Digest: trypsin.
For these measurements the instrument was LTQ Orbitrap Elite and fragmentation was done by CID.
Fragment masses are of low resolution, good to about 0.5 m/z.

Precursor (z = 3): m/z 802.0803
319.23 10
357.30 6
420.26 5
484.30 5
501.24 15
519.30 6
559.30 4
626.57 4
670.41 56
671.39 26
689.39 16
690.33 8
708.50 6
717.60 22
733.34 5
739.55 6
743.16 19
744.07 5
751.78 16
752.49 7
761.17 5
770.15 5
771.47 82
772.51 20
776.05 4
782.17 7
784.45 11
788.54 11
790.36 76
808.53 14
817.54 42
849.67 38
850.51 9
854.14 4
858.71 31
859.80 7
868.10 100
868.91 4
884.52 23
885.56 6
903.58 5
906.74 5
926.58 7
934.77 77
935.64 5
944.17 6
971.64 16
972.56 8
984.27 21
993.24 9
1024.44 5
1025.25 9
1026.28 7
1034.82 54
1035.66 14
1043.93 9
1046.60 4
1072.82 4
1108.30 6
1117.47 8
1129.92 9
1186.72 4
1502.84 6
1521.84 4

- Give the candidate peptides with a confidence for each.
    NGFTVGIVDDVTNTSLTPSEPIK	99%

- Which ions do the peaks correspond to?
  b3 319.23 | y3 357.30 | b4 420.26 | b5-18 501.24 | b5 519.30 | y6 670.41 | b7 689.39 | b7 iso1 690.33 | b14-18^2+ 708.50 | b14^2+ 717.60 | y14^2+ or b15-18^2+ 751.78 | y7 771.47 | y7 iso1 772.51 | b8 788.54 | b16-18^2+ 808.53 | b16^2+ 817.54 | y16-18^2+ 849.67 | y16^2+ 858.71 | b17^2+ 868.10 | y8 884.52 | b9 903.58 | y18-18^2+ 934.77 | y9 971.64 | y9 iso1 972.56 | y19-18^2+ 984.27 | y19^2+ 993.24 | b20^2+ 1024.44 | y20-18^2+ 1034.82 | y20^2+ 1043.93 | y21-18^2+ 1108.30 | y21^2+ or b11 1117.47 | b22^2+ 1129.92 | y11 1186.72 | b15-18 1502.84

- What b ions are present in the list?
  b3, b4, b5, b7, b8, b9, b14, b16, b17, b20 and b22.

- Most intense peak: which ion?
  m/z 868.10 is labelled b17^2+, which refers to the first 17 residues (NGFTVGIVDDVTNTSLT), charge 2+.

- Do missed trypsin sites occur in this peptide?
  Missed sites: 0.